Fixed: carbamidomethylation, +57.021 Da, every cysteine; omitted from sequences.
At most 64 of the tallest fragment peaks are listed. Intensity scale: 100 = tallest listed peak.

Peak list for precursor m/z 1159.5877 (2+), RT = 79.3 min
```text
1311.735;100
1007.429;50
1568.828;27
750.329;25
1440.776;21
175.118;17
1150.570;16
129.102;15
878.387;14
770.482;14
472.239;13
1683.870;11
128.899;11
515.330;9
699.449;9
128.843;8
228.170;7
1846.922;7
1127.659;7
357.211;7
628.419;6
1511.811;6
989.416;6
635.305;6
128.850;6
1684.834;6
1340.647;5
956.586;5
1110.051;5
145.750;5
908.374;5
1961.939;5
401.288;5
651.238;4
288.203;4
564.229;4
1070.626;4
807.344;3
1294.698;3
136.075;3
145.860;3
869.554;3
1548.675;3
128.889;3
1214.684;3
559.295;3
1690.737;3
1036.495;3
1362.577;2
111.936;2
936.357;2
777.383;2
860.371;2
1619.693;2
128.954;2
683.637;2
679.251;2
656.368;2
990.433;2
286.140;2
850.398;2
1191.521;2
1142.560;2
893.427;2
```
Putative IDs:
- VKEDYDGAEPSGNSVAALNLLR 99%
Chemical formula: C99H160N28O36
Theoretical neutral mass: 2317.1550 Da
Precursor mass error: +2.5 ppm
Explained intensity: 81%
Backbone bonds with an ion: 21 of 21
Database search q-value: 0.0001
Measured neutral mass: 2317.161 Da
Order not fixed by the main ion series: none
Matched peaks: 1311.735 is y13; 1007.429 is b9; 1568.828 is y16; 750.329 is b6; 1440.776 is y14; 175.118 is y1; 1150.570 is parent-H2O^2; 878.387 is b8; 770.482 is y7; 472.239 is b4; 1683.870 is y17; 515.330 is y4; 699.449 is y6; 228.170 is b2; 1846.922 is y18; 1127.659 is y11; 357.211 is b3; 628.419 is y5; 1511.811 is y15; 989.416 is b9-H2O; 635.305 is b5; 956.586 is y9; 1110.051 is y21^2; 1961.939 is y19; 401.288 is y3; 288.203 is y2; 1070.626 is y10; 807.344 is b7; 1294.698 is y13-NH3; 136.075 is immonium Y; 869.554 is y8; 1548.675 is b15; 1214.684 is y12; 1690.737 is b17; 1362.577 is b13; 860.371 is b8-H2O; 1619.693 is b16; 656.368 is y13^2; 1191.521 is b11; 893.427 is b18-H2O^2

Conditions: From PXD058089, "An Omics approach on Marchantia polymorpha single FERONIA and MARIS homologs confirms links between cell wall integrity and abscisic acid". The sample was sourced from Marchantia polymorpha. Conditions of this sample: run type: fraction series; material: thallus with rhizoids; pooled conditions: Tak-1, Tak-2, Mpfer-1, Mpmri-1; extract: strong cation exchange fractionation; fraction: SCX fraction 7. Protein digestion was performed with trypsin. The mass spectrometer used was Q Exactive Plus, with HCD as the fragmentation method.